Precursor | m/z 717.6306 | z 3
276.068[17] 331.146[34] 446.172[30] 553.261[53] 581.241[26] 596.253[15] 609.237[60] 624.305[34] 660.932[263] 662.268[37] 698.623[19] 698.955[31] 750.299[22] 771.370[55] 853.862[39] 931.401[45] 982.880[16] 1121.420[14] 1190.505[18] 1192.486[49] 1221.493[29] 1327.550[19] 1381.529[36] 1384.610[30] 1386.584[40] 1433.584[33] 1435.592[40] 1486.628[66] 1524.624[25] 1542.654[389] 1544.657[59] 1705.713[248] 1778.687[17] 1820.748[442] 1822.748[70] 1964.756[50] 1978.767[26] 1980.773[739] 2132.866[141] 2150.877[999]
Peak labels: 553.261 y5, 624.305 y6 +A, 771.370 y7 +F, 931.401 y8 +C(+57.02), 1190.505 y10 +C(+57.02)V, 1327.550 y11 +H, 1542.654 y14 +GTG, 1705.713 y15 +Y, 1820.748 y16 +D, 1980.773 y17 +C(+57.02), 660.932 y17+++, 698.623 y18+++ +L, 331.146 b3 +GLC(+57.02), 446.172 b4 +D, 609.237 b5 +Y, 1121.420 b10, 581.241 a5, 2150.877 precursor, 276.068 internal C(+57.02)D, 698.955 y18+++ iso1
Peptide call: GLC(+57.02)DYGTGHC(+57.02)VC(+57.02)FAGYEGK (0.99)
PTMs: carbamidomethylation on C3, carbamidomethylation on C10 and carbamidomethylation on C12
Molecular formula: C91H131N25O30S3
Bond coverage: 12 of 18
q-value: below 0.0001
Species: Phytophthora nicotianae

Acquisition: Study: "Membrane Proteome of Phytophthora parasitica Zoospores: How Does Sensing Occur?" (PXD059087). Species sampled: Phytophthora nicotianae. Sample conditions: material: zoospore flagella membrane fraction; time: zoospore stage; medium: V8 liquid medium, then 2% water agar for 7 days, zoospores released in water; extract: membrane-enriched (Mem-PER), SDS-PAGE gel band in-gel tryptic digest. The peptides result from digestion with trypsin. MS used: timsTOF Pro.